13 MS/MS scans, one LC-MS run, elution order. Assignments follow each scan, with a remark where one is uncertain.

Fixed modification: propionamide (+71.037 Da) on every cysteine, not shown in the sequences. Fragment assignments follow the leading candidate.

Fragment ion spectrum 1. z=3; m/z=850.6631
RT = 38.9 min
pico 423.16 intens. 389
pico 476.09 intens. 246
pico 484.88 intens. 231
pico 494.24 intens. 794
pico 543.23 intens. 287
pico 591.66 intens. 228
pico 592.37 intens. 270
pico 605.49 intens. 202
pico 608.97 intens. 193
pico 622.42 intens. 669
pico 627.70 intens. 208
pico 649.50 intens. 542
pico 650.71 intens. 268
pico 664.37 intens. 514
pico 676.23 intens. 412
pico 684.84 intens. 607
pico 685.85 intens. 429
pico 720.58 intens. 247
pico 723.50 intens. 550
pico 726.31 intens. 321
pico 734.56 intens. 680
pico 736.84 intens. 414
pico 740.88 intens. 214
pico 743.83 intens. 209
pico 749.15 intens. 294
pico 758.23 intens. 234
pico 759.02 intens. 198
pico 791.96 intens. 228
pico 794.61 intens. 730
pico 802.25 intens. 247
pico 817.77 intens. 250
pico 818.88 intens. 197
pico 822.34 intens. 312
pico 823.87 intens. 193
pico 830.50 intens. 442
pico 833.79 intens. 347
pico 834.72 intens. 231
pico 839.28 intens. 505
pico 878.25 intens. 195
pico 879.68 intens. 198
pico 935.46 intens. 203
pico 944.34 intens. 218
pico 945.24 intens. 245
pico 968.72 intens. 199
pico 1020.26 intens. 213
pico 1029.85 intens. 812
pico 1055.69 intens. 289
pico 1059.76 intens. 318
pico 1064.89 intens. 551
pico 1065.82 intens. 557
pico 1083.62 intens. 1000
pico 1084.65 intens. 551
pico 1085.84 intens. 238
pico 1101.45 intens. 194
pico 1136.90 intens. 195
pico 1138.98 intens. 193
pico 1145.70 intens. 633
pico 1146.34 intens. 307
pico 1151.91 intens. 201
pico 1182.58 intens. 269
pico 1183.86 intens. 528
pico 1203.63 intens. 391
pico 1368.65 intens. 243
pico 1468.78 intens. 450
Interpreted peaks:
423.16 → y3
494.24 → y4
622.42 → y5
723.50 → y6
794.61 → y7
968.72 → y8
484.88 → y8^2
1083.62 → y9
627.70 → y11^2
749.15 → y13^2
649.50 → b11^2
734.56 → b13^2
791.96 → b14^2
1064.89 → b19^2
605.49 → y5-NH3
1020.26 → b18-H2O^2
1055.69 → b19-H2O^2
684.84 → b12^2 or y12^2
1182.58 → y10 or b10
1368.65 → y12 or b12
1084.65 → y9 iso1
Assignment: NADM[Dioxidation]SEDMQQDAVDCATQAM[Oxidation]EK, probability 0.50 / NADMSEDM[Dioxidation]QQDAVDCATQAM[Oxidation]EK, probability 0.30 / something else, probability 0.20

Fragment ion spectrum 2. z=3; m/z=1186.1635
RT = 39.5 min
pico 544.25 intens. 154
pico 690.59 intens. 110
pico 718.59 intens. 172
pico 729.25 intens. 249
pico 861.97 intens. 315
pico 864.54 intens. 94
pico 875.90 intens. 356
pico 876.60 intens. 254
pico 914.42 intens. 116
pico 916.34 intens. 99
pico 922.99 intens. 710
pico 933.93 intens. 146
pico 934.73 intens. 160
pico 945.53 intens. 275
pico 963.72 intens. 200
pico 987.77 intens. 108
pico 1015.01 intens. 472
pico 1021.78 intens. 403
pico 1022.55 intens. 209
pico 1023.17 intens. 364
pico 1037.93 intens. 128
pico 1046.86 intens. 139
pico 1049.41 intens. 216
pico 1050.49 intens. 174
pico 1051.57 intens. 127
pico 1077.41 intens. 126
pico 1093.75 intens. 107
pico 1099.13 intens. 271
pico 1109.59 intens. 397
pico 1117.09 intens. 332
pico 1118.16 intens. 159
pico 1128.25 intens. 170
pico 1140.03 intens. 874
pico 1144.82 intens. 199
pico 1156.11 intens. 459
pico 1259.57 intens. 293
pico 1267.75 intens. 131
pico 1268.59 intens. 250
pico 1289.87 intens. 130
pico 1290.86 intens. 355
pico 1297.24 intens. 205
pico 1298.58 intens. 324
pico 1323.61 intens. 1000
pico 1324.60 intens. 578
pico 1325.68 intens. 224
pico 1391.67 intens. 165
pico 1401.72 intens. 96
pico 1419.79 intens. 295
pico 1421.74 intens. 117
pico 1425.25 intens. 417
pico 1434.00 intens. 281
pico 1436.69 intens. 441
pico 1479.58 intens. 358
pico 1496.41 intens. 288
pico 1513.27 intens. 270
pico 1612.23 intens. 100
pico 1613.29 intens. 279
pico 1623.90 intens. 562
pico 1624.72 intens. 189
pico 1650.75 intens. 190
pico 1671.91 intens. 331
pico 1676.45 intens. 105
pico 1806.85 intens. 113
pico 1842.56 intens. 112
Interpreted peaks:
690.59 → y7
934.73 → y9
1021.78 → y10
1323.61 → y13
1436.69 → y14
875.90 → y17^2
1297.24 → y24^2
544.25 → b6
718.59 → b8
1290.86 → b14
1117.09 → b22^2
1434.00 → b28^2
945.53 → b11-H2O
1401.72 → b15-H2O
1391.67 → a15
1419.79 → b15 or y27^2
1612.23 → b32^2 or y32-H2O^2
1324.60 → y13 iso1
Assignment: KEGGGDSSASSPTEEEQEQGEIGACSDEGTAQEGK as its M+1 isotope, probability 0.80 / KEGGGDSSASSPTEEEQ[Deamidated]EQGEIGACSDEGTAQEGK, probability 0.05 / something else, probability 0.15
From protein: MARCKS-related protein (MARCKSL1, P49006)

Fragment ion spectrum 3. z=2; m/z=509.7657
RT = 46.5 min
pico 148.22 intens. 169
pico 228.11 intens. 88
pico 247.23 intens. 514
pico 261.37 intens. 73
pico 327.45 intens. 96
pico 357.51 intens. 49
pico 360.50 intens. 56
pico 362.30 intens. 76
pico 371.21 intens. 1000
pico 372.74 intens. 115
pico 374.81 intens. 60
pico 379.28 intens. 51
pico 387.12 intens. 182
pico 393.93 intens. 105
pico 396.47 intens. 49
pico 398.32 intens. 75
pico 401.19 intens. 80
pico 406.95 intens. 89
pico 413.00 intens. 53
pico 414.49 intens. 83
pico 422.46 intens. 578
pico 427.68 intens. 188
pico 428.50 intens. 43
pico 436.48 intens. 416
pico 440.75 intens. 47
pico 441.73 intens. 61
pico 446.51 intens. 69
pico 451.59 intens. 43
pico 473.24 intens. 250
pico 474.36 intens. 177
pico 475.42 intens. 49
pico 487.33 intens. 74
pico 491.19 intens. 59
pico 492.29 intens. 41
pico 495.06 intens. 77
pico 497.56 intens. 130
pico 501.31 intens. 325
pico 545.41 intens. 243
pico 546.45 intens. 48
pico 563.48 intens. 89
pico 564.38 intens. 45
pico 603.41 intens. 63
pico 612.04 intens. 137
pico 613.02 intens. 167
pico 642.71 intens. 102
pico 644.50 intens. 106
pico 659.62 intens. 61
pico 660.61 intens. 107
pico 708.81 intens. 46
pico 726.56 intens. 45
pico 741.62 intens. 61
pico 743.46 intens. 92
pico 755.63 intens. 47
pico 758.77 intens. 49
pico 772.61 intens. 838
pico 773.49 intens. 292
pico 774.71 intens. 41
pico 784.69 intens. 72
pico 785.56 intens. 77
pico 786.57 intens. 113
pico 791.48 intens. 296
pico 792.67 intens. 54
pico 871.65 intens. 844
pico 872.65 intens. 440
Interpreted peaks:
148.22 → y1
247.23 → y2
474.36 → y4
791.48 → y7
414.49 → b4
545.41 → b5
772.61 → b7
871.65 → b8
436.48 → b8^2
644.50 → y6-H2O
475.42 → y4 iso1
546.45 → b5 iso1
792.67 → y7 iso1
872.65 → b8 iso1
Assignment: VKEGMNIVE, probability 0.99
Mods: none
Chemical formula: C43H75N11O15S
From protein: Peptidyl-prolyl cis-trans isomerase A (PPIA, P62937)

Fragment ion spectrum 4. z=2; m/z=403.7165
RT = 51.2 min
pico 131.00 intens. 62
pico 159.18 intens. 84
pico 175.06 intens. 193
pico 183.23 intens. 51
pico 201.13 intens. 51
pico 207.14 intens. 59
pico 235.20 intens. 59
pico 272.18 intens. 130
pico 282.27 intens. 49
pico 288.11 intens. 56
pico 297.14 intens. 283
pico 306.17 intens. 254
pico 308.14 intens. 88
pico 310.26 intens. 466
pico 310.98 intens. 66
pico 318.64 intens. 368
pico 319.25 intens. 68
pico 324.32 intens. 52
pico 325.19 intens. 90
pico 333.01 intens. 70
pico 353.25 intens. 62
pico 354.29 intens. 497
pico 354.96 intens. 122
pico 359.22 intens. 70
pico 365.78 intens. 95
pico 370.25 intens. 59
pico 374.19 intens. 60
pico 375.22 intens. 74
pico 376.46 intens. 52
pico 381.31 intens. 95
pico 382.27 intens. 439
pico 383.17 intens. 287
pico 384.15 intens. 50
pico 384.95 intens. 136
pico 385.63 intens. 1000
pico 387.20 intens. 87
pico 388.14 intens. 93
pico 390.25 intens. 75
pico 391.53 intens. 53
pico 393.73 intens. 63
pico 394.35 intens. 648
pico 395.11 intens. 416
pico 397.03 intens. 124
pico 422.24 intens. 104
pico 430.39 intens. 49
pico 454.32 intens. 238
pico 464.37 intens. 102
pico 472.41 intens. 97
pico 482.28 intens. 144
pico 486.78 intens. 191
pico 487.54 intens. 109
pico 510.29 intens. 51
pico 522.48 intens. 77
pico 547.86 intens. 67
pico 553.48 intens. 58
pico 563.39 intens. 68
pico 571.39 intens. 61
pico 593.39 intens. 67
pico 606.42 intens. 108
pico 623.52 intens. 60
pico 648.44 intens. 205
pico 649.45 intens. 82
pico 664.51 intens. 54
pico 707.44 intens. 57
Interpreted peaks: no assignments
Assignment: no peptide assigned

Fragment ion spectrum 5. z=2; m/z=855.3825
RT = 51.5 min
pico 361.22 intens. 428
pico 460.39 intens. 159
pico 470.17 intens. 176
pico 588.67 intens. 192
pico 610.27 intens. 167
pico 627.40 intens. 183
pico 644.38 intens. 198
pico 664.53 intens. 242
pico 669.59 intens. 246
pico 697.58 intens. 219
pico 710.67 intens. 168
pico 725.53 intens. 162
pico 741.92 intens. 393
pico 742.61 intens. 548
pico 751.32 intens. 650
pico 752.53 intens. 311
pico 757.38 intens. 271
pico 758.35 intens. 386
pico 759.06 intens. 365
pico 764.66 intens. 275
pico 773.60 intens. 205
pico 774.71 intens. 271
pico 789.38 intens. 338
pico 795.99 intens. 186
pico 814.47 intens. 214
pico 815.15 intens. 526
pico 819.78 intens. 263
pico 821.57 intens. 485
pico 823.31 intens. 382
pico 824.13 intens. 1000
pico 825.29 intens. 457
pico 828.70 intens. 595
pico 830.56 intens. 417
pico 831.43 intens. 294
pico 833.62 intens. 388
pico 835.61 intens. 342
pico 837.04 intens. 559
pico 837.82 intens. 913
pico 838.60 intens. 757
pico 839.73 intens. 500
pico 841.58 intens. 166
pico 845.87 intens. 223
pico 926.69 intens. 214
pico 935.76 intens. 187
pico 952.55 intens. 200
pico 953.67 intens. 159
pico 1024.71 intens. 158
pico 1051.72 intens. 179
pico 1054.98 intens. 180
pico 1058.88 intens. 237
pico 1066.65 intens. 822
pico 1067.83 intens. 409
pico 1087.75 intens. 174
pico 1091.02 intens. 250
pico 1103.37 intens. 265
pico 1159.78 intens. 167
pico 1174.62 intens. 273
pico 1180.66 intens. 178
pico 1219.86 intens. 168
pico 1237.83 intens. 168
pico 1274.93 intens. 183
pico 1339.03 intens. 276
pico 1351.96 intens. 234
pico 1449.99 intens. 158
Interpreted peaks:
361.22 → y3
460.39 → y4
664.53 → y6
751.32 → y7
952.55 → y9
1066.65 → y10
741.92 → y14^2
644.38 → b6
758.35 → b7
1103.37 → b11
627.40 → b6-NH3
1067.83 → y10 iso1
Assignment: INMN[Deamidated]GINNSSGM[Oxidation]VDAR, probability 0.80 / INMNGIN[Deamidated]NSSGM[Oxidation]VDAR, probability 0.10
From protein: Ubiquitin-conjugating enzyme E2 variant 2 (UBE2V2, Q15819)

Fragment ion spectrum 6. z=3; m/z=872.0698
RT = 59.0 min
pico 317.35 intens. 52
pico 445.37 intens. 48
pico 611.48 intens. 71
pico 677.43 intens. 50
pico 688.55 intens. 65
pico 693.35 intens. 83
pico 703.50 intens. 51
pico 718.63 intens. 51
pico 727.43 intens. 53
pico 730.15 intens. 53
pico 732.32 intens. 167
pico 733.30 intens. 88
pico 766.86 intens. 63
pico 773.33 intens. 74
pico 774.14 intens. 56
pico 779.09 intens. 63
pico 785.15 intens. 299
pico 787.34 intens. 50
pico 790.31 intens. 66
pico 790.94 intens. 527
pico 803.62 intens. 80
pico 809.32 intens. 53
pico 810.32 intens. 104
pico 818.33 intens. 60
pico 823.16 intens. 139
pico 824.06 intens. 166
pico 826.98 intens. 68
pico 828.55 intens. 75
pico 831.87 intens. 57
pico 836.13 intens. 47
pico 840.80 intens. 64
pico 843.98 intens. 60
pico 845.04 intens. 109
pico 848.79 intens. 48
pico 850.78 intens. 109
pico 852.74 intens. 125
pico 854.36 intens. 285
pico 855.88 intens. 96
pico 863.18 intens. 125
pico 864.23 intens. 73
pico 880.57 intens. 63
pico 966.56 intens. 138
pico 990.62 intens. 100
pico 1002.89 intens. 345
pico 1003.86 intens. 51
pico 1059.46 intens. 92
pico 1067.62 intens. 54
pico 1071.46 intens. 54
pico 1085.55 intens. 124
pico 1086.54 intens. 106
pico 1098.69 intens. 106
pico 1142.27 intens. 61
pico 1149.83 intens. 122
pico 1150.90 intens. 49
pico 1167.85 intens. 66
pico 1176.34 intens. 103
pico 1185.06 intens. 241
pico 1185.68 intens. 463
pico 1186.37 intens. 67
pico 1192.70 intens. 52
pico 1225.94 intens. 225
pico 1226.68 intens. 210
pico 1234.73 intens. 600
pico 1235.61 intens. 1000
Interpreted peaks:
317.35 → y3
445.37 → y4
990.62 → y10
1192.70 → y12
773.33 → y15^2
1002.89 → y19^2
611.48 → b6
823.16 → b8
1085.55 → b21^2
1149.83 → b22^2
1185.06 → b23^2
1234.73 → b24^2
1059.46 → y11-H2O or y20^2
Assignment: SSPPELPDVM[Oxidation]KPQDSGSSANEQAVQ, probability 0.90
Mods: oxidation on M10
Chemical formula: C107H172N30O44S
From protein: Elongin-B (ELOB, Q15370)

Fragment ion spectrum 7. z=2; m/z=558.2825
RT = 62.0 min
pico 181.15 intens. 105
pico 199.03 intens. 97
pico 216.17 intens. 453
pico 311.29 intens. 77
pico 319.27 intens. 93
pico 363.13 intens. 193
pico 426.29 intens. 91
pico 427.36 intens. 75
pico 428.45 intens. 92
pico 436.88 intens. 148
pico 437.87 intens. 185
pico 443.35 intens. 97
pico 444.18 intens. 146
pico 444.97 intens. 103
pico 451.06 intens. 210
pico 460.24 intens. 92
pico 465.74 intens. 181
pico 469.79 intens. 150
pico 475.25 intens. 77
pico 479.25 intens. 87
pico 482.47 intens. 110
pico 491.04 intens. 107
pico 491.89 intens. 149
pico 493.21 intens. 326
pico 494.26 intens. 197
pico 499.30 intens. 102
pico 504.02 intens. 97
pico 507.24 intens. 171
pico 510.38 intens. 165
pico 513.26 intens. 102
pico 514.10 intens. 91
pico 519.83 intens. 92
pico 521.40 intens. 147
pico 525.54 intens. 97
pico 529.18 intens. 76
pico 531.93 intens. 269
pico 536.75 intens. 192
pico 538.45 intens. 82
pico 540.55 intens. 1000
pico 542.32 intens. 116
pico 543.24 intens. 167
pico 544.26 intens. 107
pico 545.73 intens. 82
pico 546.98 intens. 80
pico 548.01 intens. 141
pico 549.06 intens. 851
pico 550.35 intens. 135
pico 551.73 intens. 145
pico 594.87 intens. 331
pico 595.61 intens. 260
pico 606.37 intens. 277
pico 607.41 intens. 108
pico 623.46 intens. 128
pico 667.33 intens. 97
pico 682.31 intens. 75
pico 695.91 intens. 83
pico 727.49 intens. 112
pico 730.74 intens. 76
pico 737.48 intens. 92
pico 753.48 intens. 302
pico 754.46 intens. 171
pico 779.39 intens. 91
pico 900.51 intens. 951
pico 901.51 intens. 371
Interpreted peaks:
319.27 → y3
493.21 → y4
606.37 → y5
753.48 → y6
900.51 → y7
216.17 → b2
363.13 → b3
510.38 → b4
623.46 → b5
475.25 → y4-H2O
199.03 → b2-NH3
779.39 → b6-H2O
549.06 → precursor-H2O^2
607.41 → y5 iso1
754.46 → y6 iso1
901.51 → y7 iso1
Assignment: SQFFICTAK, probability 0.99
Mods: only the fixed ones
Chemical formula: C51H78N12O14S

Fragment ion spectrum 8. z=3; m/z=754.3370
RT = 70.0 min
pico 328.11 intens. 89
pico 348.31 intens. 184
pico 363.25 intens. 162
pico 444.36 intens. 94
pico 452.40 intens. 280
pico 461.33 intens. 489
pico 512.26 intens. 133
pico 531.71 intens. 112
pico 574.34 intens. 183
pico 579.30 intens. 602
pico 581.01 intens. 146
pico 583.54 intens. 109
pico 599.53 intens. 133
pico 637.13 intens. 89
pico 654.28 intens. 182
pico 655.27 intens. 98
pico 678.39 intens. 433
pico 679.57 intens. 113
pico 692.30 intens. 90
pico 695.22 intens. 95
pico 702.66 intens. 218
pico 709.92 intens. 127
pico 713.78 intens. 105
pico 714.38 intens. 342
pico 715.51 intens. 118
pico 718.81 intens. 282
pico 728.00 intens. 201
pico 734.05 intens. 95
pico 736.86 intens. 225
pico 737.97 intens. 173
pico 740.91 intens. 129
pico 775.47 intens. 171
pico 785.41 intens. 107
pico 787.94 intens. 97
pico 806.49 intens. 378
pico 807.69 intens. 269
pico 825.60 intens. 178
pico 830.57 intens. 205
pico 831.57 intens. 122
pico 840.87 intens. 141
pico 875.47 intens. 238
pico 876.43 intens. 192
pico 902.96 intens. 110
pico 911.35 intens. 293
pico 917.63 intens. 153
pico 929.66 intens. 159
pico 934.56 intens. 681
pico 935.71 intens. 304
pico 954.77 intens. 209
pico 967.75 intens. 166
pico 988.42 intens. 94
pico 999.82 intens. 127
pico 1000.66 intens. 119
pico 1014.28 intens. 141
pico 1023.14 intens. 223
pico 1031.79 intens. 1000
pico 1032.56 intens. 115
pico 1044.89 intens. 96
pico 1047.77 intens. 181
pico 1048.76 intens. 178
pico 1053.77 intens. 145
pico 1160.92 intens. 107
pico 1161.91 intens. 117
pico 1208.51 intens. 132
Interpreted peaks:
452.40 → y3
599.53 → y4
714.38 → y5
785.41 → y6
1208.51 → y9
654.28 → y10^2
718.81 → y11^2
775.47 → y12^2
875.47 → y14^2
911.35 → y15^2
967.75 → y16^2
1031.79 → y17^2
328.11 → b3
512.26 → b5
583.54 → b6
825.60 → b8
954.77 → b9
1053.77 → b10
715.51 → y5 iso1
Assignment: AQQLAAELEVEMM[Dioxidation]ADM[Oxidation]YNR, probability 0.50 / AQQLAAELEVEM[Dioxidation]MADM[Oxidation]YNR, probability 0.35
From protein: Mitochondrial import inner membrane translocase subunit Tim10 (TIMM10, P62072)

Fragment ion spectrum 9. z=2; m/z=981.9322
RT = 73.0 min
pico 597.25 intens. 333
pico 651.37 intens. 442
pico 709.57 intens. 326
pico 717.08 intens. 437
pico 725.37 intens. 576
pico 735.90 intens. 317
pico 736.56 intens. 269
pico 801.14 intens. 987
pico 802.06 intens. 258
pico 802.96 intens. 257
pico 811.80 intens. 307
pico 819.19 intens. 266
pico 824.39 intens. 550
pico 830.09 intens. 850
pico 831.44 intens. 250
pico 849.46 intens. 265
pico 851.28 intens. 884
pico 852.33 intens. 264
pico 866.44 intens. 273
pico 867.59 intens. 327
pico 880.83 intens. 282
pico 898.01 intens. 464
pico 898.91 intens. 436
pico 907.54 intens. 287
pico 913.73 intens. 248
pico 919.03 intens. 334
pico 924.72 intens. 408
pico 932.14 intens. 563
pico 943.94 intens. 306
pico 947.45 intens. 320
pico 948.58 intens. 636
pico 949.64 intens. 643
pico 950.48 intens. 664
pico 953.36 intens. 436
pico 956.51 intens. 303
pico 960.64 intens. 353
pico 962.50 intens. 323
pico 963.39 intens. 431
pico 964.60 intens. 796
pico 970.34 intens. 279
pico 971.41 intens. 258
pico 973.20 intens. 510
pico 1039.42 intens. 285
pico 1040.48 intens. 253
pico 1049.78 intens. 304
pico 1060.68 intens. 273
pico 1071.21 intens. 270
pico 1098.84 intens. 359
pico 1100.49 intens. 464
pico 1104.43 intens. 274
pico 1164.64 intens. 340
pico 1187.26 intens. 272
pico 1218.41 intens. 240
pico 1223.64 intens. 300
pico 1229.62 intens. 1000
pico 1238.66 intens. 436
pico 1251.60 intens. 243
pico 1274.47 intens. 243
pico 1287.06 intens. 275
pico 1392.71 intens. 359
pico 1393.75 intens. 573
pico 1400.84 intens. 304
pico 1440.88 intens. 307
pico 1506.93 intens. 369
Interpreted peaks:
597.25 → y5
725.37 → y6
824.39 → y7
1100.49 → y9
1229.62 → y10
1392.71 → y11
1506.93 → y12
867.59 → y14^2
1238.66 → b11
973.20 → precursor-H2O^2
Assignment: GDGQVNYEEFVQM[Oxidation]MTAK, probability 0.50 / GDGQVNYEEFVQMM[Oxidation]TAK, probability 0.45
From protein: Calmodulin-1 (CALM1, P0DP23)

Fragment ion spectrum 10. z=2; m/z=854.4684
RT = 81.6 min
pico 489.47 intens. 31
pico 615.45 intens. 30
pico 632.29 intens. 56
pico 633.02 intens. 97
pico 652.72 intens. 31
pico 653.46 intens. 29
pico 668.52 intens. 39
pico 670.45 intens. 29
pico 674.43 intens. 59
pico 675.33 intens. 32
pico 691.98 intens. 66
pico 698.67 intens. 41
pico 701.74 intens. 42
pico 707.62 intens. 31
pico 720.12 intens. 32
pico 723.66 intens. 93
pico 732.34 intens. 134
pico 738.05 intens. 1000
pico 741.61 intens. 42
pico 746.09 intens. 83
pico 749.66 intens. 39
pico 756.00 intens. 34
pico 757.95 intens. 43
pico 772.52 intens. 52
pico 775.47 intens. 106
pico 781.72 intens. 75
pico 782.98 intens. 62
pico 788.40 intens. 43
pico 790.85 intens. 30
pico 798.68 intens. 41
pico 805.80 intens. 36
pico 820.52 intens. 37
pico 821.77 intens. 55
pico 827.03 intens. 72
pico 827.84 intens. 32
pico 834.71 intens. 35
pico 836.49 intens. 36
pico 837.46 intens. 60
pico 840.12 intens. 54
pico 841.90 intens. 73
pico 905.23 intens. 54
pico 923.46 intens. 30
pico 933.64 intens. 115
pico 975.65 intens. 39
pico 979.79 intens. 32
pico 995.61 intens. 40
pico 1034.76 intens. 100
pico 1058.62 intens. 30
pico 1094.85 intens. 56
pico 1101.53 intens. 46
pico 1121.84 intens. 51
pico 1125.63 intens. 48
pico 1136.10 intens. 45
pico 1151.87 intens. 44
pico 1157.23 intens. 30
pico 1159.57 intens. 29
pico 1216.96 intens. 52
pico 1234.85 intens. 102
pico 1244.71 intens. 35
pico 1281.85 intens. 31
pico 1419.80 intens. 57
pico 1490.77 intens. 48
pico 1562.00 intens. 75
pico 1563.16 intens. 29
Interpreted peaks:
674.43 → y7
775.47 → y8
975.65 → y10
820.52 → b9
933.64 → b10
1034.76 → b11
1121.84 → b12
1234.85 → b13
1419.80 → b15
1490.77 → b16
1562.00 → b17
1058.62 → y11-H2O
675.33 → y7 iso1
1563.16 → b17 iso1
Assignment: LIPPPGGTSLTSLGQAAQ, probability 0.99
Mods: none
Chemical formula: C75H126N20O25
From protein: NADH dehydrogenase [ubiquinone] 1 alpha subcomplex assembly factor 3 (NDUFAF3, Q9BU61)

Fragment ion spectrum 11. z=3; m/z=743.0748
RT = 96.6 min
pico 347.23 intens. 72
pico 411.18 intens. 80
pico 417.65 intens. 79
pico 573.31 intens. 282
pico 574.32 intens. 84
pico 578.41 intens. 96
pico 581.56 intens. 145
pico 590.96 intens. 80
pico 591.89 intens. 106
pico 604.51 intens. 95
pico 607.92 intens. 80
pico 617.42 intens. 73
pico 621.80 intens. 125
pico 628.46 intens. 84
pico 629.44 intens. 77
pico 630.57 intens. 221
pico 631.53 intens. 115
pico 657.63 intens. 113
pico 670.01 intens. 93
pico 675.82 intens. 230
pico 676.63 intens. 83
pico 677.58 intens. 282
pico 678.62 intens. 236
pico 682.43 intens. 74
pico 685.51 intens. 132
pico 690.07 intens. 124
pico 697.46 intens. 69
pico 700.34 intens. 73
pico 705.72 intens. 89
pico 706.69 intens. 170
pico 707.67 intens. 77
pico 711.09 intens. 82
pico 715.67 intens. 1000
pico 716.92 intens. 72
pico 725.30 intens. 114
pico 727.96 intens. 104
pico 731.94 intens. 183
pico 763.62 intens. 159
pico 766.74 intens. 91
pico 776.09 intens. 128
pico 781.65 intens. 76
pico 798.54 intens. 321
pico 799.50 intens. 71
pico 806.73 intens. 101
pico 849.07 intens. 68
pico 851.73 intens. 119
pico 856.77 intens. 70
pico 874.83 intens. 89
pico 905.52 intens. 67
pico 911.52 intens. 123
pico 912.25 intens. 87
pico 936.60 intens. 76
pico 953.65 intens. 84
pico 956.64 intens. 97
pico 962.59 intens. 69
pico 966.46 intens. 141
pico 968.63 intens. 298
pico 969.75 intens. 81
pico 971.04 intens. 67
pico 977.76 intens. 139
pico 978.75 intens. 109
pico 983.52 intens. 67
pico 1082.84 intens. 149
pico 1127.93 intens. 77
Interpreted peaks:
677.58 → y6
977.76 → y9
630.57 → y12^2
715.67 → y14^2
628.46 → b6
685.51 → b7
798.54 → b8
968.63 → b10
1082.84 → b11
690.07 → b14^2
776.09 → b16^2
849.07 → y17-H2O^2
781.65 → b8-NH3
581.56 → b12-H2O^2
799.50 → b8 iso1
969.75 → b10 iso1
978.75 → y9 iso1
Assignment: AIITNDGIGINPAQTAGNVFLK, probability 0.85 / something else, probability 0.15
Mods: none
Chemical formula: C99H163N27O31
From protein: Ubiquitin-fold modifier 1 (UFM1, P61960)

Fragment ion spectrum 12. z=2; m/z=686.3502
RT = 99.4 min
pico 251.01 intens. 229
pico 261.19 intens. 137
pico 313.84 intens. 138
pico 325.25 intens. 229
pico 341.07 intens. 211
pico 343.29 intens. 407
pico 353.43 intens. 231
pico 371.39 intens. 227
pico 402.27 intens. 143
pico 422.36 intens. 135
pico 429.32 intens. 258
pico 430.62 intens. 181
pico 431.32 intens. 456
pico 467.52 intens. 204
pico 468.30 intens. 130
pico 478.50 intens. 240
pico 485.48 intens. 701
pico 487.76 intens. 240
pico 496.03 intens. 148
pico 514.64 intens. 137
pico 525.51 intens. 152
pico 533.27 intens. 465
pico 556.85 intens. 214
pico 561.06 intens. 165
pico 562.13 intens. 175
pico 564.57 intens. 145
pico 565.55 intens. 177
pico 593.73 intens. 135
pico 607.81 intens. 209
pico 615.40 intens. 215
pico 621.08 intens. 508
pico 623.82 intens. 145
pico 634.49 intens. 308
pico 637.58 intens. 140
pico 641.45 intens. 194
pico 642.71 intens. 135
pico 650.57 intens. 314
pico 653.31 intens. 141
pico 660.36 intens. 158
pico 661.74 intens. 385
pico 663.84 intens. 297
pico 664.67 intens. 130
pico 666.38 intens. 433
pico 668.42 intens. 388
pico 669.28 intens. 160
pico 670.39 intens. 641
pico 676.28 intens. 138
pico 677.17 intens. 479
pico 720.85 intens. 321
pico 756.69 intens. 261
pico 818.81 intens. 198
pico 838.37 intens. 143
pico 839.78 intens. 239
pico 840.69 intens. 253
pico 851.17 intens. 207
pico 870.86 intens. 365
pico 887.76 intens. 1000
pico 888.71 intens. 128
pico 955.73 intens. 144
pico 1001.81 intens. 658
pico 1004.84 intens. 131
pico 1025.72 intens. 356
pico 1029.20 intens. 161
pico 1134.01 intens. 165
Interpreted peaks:
533.27 → y4
661.74 → y5
887.76 → y7
1001.81 → y8
371.39 → b4
485.48 → b5
839.78 → b8
1025.72 → b9
353.43 → b4-H2O
467.52 → b5-H2O
564.57 → b6-H2O
565.55 → b6-NH3
677.17 → precursor-H2O^2
888.71 → y7 iso1
Assignment: GISLNPEQWSQL, probability 0.30 / something else, probability 0.70

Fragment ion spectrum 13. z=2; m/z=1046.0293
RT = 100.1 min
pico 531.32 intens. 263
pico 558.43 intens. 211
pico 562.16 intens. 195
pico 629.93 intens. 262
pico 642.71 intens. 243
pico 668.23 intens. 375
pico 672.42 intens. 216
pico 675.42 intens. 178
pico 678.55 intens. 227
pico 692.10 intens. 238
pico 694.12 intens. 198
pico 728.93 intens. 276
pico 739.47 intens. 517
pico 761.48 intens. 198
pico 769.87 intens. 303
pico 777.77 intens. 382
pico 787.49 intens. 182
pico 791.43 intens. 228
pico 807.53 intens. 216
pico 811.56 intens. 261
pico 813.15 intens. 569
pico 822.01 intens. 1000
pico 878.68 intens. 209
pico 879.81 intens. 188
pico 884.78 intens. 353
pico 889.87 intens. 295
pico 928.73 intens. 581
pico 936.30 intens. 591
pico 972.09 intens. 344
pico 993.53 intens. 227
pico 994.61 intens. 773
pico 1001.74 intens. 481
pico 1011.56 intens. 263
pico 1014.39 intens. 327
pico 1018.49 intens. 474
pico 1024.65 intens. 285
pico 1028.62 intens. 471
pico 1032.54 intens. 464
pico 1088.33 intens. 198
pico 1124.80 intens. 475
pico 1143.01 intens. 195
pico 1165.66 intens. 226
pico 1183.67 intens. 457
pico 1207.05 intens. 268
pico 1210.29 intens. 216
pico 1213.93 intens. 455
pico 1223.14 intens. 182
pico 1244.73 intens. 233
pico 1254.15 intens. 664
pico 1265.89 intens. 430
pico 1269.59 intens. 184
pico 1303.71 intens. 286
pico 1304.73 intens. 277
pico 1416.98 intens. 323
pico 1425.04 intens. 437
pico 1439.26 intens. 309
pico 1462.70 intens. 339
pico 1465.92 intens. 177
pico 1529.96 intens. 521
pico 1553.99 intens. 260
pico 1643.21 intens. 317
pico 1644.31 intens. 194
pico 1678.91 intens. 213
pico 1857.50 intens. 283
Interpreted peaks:
675.42 → y6
791.43 → y15^2
1678.91 → y16
739.47 → b8
1416.98 → b14
1529.96 → b15
1643.21 → b16
878.68 → b17^2
936.30 → b18^2
1644.31 → b16 iso1
Assignment: LLADPTGAFGKETDLLLDDS, probability 0.99
Mods: none
Chemical formula: C92H147N21O34
From protein: Peroxiredoxin-5, mitochondrial (PRDX5, P30044)

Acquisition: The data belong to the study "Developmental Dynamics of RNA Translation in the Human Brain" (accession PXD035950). Species of origin: Homo sapiens. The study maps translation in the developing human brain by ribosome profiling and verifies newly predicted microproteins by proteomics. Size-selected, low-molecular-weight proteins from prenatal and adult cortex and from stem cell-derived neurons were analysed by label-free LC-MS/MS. The sample: material: neurons. The protease used was trypsin. The peptide ions were fragmented by CID; the mass spectrometer was LTQ Orbitrap Velos. Low-resolution MS/MS; allow 0.5 m/z on fragment masses.